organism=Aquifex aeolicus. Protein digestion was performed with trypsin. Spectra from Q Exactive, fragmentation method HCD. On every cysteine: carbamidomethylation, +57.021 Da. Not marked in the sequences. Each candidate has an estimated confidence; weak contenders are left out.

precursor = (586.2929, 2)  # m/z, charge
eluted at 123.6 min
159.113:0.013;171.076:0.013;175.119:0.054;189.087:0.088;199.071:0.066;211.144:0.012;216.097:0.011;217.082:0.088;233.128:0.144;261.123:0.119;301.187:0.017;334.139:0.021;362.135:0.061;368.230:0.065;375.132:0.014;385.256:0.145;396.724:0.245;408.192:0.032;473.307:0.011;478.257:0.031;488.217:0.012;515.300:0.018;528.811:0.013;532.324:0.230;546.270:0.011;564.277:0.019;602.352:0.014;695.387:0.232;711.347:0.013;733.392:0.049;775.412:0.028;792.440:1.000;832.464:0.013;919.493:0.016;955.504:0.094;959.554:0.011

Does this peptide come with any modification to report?
No, nothing to report.

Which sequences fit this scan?
DTYPYFPLR [0.99]

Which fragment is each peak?
ion	m/z
y1	175.119
a2	189.087
b2-H2O	199.071
int. PL	211.144
b2	217.082
int. YP-CO	233.128
int. YP	261.123
b3-H2O	362.135
y3-NH3	368.230
y3	385.256
y6++	396.724
int. PYF	408.192
y7++	478.257
y4-NH3	515.300
y4	532.324
y5	695.387
y6-NH3	775.412
y6	792.440
y7	955.504

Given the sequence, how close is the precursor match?
The expected m/z is 586.2928, making the error +0.2 ppm.

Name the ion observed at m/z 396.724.
The ion observed at m/z 396.724 is y6++. It represents the last 6 residues (PYFPLR), charge 2+.